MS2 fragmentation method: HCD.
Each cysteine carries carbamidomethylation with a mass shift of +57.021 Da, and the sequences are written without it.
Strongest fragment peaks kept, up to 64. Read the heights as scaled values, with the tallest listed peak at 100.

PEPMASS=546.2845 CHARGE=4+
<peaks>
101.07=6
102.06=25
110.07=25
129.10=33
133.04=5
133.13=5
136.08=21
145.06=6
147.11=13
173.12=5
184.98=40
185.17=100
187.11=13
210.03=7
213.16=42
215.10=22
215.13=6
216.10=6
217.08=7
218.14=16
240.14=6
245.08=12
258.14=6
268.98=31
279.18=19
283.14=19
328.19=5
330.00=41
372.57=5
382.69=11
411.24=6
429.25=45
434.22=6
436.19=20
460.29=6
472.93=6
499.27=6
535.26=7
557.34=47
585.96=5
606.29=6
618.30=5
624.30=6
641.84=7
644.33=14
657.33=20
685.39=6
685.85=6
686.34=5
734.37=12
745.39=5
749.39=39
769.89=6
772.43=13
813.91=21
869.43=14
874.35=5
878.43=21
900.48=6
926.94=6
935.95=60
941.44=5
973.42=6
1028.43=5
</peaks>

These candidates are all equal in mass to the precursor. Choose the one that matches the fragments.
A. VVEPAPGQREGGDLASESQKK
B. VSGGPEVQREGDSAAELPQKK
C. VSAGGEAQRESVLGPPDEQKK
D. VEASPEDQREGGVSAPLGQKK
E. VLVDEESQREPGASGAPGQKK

Option E, VLVDEESQREPGASGAPGQKK. A count of matched b and y ions gives 2 for A, 3 for B, 3 for C, 2 for D and 18 for E.

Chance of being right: 99%
Matched peaks: 185.17 a(2), 935.95 y(18)^2, 557.34 y(5), 213.16 b(2), 749.39 y(15)^2, 129.10 y(1)-18, 102.06 immonium E, 215.10 int. VD, 878.43 y(17)^2, 813.91 y(16)^2, 657.33 y(19)^3, 279.18 y(5)^2, 283.14 int. PGQ, 869.43 y(17)-18^2, 187.11 int. VD-28, 147.11 y(1), 772.43 y(8), 245.08 int. DE, 641.84 y(13)^2, 217.08 int. ES, 258.14 y(8)^3, 216.10 int. SQ, 499.27 y(11)^2, 685.39 y(7), 101.07 immonium Q, 145.06 int. SG, 411.24 int. PGQK, 926.94 y(18)-18^2, 624.30 y(18)^3, 460.29 y(4), 900.48 y(10), 585.96 y(17)^3